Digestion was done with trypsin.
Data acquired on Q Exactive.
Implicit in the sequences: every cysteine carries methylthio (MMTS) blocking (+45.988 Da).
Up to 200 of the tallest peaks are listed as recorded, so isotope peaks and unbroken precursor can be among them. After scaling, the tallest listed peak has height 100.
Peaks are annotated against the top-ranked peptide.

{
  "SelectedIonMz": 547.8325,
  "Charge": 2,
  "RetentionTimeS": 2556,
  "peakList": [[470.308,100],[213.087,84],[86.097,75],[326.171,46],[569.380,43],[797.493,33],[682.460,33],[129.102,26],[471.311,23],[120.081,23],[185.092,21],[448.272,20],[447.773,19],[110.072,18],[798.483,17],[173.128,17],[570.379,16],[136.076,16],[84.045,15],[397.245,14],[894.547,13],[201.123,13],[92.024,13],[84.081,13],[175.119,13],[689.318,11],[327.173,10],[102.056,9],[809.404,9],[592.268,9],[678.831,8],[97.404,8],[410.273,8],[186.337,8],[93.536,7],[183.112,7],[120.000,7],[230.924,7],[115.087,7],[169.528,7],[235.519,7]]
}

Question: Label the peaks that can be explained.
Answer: 86.097 (immonium L/I) | 173.128 (a2) | 175.119 (y1) | 183.112 (b2-H2O) | 185.092 (SP internal) | 201.123 (b2) | 213.087 (PD internal) | 326.171 (PDI internal) | 327.173 (PDI internal 13C) | 447.773 (y8^2) | 448.272 (y8^2 13C) | 470.308 (y4) | 471.311 (y4 13C) | 569.380 (y5) | 570.379 (y5 13C) | 682.460 (y6) | 797.493 (y7) | 894.547 (y8)

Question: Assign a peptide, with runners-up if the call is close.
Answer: LSPDIVPVVR
Est. probability: 99%

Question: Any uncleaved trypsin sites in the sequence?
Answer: Zero missed sites.